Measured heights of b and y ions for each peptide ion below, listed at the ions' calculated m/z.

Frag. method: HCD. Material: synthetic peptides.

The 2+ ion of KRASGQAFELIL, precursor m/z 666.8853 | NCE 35
[132.102] 67 y1
[245.186] 269 y2
[350.198] 133 b7²⁺
[423.733] 283 b8²⁺
[488.254] 954 b9²⁺
[500.294] 35 b5
[544.796] 640 b10²⁺
[601.338] 94 b11²⁺
[628.353] 206 b6
[699.390] 317 b7
[846.458] 168 b8
[975.501] 1000 b9
[1088.585] 585 b10
[1201.669] 23 b11

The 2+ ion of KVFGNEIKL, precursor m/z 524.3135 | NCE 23
[132.102] 98 y1
[228.171] 145 b2
[260.197] 314 y2
[373.281] 201 y3
[375.239] 36 b3
[458.766] 126 b8²⁺
[673.388] 116 y6
[675.346] 274 b6
[788.430] 1000 b7
[820.456] 757 y7
[916.525] 112 b8
[919.525] 508 y8

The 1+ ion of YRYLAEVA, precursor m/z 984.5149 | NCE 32
[320.172] 345 b2
[483.235] 132 b3
[596.319] 153 b4
[667.356] 91 b5
[796.399] 1000 b6
[895.467] 191 b7

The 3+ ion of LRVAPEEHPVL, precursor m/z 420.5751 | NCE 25
[132.102] 929 y1
[220.653] 145 b4²⁺
[231.170] 128 y2
[269.179] 130 b5²⁺
[270.192] 122 b2
[328.223] 214 y3
[369.261] 309 b3
[410.714] 319 y7²⁺
[440.298] 1000 b4
[466.751] 462 b8²⁺
[515.277] 279 b9²⁺
[564.812] 949 b10²⁺
[594.325] 100 y5
[723.367] 155 y6
[795.436] 184 b7
[820.420] 230 y7
[932.495] 208 b8

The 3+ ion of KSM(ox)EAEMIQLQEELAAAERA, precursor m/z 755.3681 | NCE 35
[246.156] 213 y2
[375.199] 258 y3
[412.170] 66 b7²⁺
[446.236] 582 y4
[468.712] 111 b8²⁺
[492.212] 53 b4
[517.273] 944 y5
[532.741] 103 b9²⁺
[563.249] 96 b5
[588.310] 1000 y6
[653.312] 58 b11²⁺
[692.292] 337 b6
[701.394] 537 y7
[717.834] 88 b12²⁺
[823.332] 721 b7
[830.437] 396 y8
[936.417] 401 b8
[959.479] 601 y9
[1064.475] 358 b9
[1087.538] 304 y10
[1177.559] 105 b10
[1200.622] 159 y11

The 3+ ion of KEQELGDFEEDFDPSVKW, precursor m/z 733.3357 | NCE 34
[205.097] 680 y1
[258.145] 51 b2
[308.676] 267 y5²⁺
[333.192] 780 y2
[386.203] 82 b3
[432.261] 136 y3
[497.237] 76 y8²⁺
[515.246] 173 b4
[519.293] 125 y4
[616.345] 1000 y5
[628.330] 256 b5
[685.352] 115 b6
[731.372] 207 y6
[800.378] 723 b7
[878.441] 104 y7
[947.447] 222 b8
[993.468] 164 y8
[1076.490] 180 b9
[1122.510] 91 y9
[1205.532] 54 b10
[1320.559] 121 b11

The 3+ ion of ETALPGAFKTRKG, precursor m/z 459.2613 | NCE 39
[204.134] 50 y2
[231.098] 24 b2
[231.145] 10 y4²⁺
[295.193] 41 y5²⁺
[302.135] 11 b3
[360.235] 51 y3
[368.727] 118 y6²⁺
[404.245] 117 y7²⁺
[432.756] 397 y8²⁺
[461.283] 319 y4
[481.283] 1000 y9²⁺
[537.825] 38 y10²⁺
[573.343] 12 y11²⁺
[589.378] 322 y5
[736.446] 250 y6
[807.484] 131 y7
[864.505] 422 y8
[961.558] 144 y9

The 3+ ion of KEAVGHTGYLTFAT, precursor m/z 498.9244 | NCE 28
[120.066] 1000 y1
[191.103] 272 y2
[258.145] 32 b2
[311.669] 95 b6²⁺
[329.182] 28 b3
[338.171] 15 y3
[362.193] 59 b7²⁺
[390.704] 40 b8²⁺
[428.250] 32 b4
[472.235] 234 b9²⁺
[485.272] 38 b5
[528.777] 351 b10²⁺
[552.303] 7 y5
[579.301] 785 b11²⁺
[583.796] 11 y11²⁺
[622.331] 88 b6
[652.835] 368 b12²⁺
[688.354] 175 b13²⁺
[723.378] 17 b7
[780.400] 15 b8
[943.463] 44 b9
[1056.547] 38 b10
[1157.595] 45 b11

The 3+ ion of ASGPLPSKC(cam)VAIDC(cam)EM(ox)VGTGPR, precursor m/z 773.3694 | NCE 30
[159.076] 51 b2
[175.119] 60 y1
[216.098] 13 b3
[272.172] 96 y2
[313.151] 56 b4
[329.193] 312 y3
[367.187] 37 y7²⁺
[426.235] 283 b5
[430.241] 202 y4
[431.708] 15 y8²⁺
[449.726] 105 b9²⁺
[487.262] 1000 y5
[499.260] 128 b10²⁺
[511.723] 135 y9²⁺
[523.287] 18 b6
[534.779] 157 b11²⁺
[569.237] 63 y10²⁺
[586.331] 415 y6
[591.321] 43 b12²⁺
[610.320] 31 b7
[625.779] 38 y11²⁺
[648.834] 50 b13²⁺
[728.850] 18 b14²⁺
[733.366] 320 y7
[738.414] 40 b8
[793.371] 30 b15²⁺
[854.894] 25 y15²⁺
[862.409] 224 y8
[866.889] 25 b16²⁺
[898.445] 130 b9
[916.423] 19 b17²⁺
[946.937] 225 y17²⁺
[997.514] 160 b10
[1003.479] 25 y18²⁺
[1022.439] 257 y9
[1068.551] 382 b11
[1080.516] 20 y20²⁺
[1137.466] 508 y10
[1181.635] 134 b12
[1250.550] 147 y11
[1296.662] 93 b13
[1321.588] 82 y12
[1456.692] 11 b14
[1580.687] 15 y14

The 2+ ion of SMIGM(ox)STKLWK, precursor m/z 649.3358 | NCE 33
[147.113] 638 y1
[219.080] 972 b2
[332.164] 50 b3
[333.192] 322 y2
[389.185] 52 b4
[446.276] 184 y3
[455.247] 150 y7²⁺
[483.758] 332 y8²⁺
[540.299] 469 y9²⁺
[574.371] 43 y4
[605.820] 61 y10²⁺
[675.419] 56 y5
[762.451] 353 y6
[852.395] 40 b8
[909.486] 153 y7
[965.479] 153 b9
[966.508] 1000 y8
[1079.592] 310 y9

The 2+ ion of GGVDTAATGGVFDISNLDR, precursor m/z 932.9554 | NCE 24
[175.119] 214 y1
[290.146] 147 y2
[329.146] 206 b4
[430.193] 249 b5
[501.230] 343 b6
[517.273] 127 y4
[572.267] 322 b7
[604.305] 419 y5
[673.315] 333 b8
[717.389] 181 y6
[730.337] 147 b9
[787.358] 79 b10
[832.416] 246 y7
[886.427] 214 b11
[979.484] 732 y8
[1078.553] 169 y9
[1135.574] 408 y10
[1192.596] 1000 y11
[1261.606] 107 b14
[1293.643] 923 y12
[1364.680] 733 y13
[1435.718] 286 y14
[1536.765] 77 y15

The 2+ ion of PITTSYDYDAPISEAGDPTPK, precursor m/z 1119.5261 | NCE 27
[147.113] 24 y1
[211.144] 295 b2
[244.166] 405 y2
[312.192] 334 b3
[345.213] 40 y3
[413.239] 161 b4
[442.266] 777 y4
[500.271] 162 b5
[557.293] 45 y5
[614.314] 168 y6
[663.335] 81 b6
[685.352] 199 y7
[778.362] 352 b7
[814.394] 86 y8
[901.426] 239 y9
[941.425] 87 b8
[1014.458] 66 y19²⁺
[1056.452] 301 b9
[1111.563] 1000 y11
[1127.489] 227 b10
[1182.600] 441 y12
[1297.627] 360 y13
[1337.626] 51 b12
[1460.690] 260 y14
[1553.701] 35 b14
[1575.717] 261 y15
[1738.781] 142 y16
[1796.786] 71 b17
[1825.813] 84 y17
[1926.860] 39 y18

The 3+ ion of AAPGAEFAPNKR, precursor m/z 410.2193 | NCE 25
[143.081] 155 b2
[175.119] 27 y1
[240.134] 3 b3
[257.658] 173 y4²⁺
[293.177] 15 y5²⁺
[297.156] 3 b4
[303.214] 8 y2
[366.711] 51 y6²⁺
[417.257] 32 y3
[431.233] 27 y7²⁺
[466.751] 78 y8²⁺
[495.262] 330 y9²⁺
[514.310] 299 y4
[543.788] 1000 y10²⁺
[579.307] 18 y11²⁺
[585.347] 74 y5
[732.415] 81 y6
[861.458] 26 y7
[932.495] 18 y8
[989.516] 35 y9